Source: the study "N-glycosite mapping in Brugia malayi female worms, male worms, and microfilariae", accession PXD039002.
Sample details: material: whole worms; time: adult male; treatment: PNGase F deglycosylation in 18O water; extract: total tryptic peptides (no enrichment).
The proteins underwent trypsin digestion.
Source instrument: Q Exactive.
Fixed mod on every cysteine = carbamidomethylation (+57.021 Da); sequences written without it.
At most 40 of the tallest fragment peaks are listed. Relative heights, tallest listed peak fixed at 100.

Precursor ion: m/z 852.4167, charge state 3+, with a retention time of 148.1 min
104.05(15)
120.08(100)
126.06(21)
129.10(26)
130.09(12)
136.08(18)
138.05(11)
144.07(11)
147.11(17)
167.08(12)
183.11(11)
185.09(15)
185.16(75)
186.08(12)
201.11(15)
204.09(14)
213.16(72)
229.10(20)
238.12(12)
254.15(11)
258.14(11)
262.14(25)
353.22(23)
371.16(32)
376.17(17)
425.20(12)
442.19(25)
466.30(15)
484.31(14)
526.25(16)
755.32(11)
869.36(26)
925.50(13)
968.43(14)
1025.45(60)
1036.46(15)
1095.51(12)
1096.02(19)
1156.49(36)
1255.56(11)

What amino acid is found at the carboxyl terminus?
Lysine, i.e. K.

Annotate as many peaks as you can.
y1+ +K (147.11) | y2+ +D (262.14) | y3+ +Y (425.20) | y4+ +T (526.25) | y6+ +ND (755.32) | y7+ +N (869.36) | y8+ +V (968.43) | y9+ +G (1025.45) | y10+ +M (1156.49) | y11+ +V (1255.56) | y19++ (1036.46) | b2+ +VI (213.16) | b5+ +ISA (484.31) | b10+ (925.50) | y1-H2O+ (129.10) | y1-NH3+ (130.09) | b5-H2O+ (466.30) | a2+ (185.16) | internal-PS-H2O (167.08) | internal-PS (185.09) | internal-PM-CO (201.11) | internal-PM (229.10) | internal-PSAD (371.16) | internal-PMF (376.17) | internal-PSADA (442.19) | imm M (104.05) | imm F (120.08) | imm Y (136.08)

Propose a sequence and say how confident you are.
VIISAPSADAPMFVMGVNNDTYDK (90%)

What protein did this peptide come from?
Glyceraldehyde-3-phosphate dehydrogenase (Bm5699, A0A0J9XXM8), residues 152 to 175 (shared; other genes: 1).

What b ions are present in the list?
b2, b5 and b10.

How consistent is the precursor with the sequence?
theoretical_mz=852.4101; error=+7.8 ppm.